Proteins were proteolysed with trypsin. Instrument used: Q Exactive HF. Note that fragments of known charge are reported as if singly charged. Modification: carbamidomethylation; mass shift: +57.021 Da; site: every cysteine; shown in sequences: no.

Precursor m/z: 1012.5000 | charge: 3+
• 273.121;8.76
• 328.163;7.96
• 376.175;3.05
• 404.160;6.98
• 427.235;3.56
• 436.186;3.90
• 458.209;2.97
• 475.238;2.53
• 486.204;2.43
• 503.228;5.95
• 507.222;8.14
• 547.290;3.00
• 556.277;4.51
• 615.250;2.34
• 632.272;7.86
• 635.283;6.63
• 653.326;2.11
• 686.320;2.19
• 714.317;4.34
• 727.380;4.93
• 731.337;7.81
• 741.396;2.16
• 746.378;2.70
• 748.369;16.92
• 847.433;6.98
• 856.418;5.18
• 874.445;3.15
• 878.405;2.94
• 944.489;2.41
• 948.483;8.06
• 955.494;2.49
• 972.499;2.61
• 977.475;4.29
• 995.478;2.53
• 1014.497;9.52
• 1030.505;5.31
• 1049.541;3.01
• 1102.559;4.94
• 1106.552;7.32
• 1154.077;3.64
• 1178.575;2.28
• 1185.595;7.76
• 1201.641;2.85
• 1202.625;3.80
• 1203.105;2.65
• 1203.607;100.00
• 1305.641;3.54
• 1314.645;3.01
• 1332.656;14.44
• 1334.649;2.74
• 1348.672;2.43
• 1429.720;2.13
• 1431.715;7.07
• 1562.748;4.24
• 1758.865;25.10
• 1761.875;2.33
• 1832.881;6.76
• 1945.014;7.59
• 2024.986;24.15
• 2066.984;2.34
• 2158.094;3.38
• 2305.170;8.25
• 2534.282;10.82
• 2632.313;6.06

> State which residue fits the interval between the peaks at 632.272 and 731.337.
A gap of 99.065 fits valine (V), residue mass 99.068.

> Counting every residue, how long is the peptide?
The peptide has 28 residues.

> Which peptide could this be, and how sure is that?
ASNMVEVFVDGKPVMVEPGTTVLQACEK
Confidence: 0.99
Also possible: nothing close

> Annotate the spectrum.
1203.607: y11+
1758.865: y16+
748.369: y6+
1332.656: y12+
273.121: b3+
2305.170: y21+
507.222: y4+
948.483: y8+
632.272: b6+
731.337: b7+
1185.595: y11-H2O+
1106.552: y10+
1431.715: y13+
404.160: b4+
847.433: y7+
1832.881: b17+
635.283: y5+
2632.313: y24+
503.228: b5+
556.277: int. PVMVE
714.317: b7-NH3+
977.475: b9+
1562.748: y14+
436.186: y3+
1202.625: y22++
427.235: int. PVMV
2158.094: y20+
1049.541: y9+
1314.645: y12-H2O+
878.405: b8+
972.499: y18++
486.204: b5-NH3+
615.250: b6-NH3+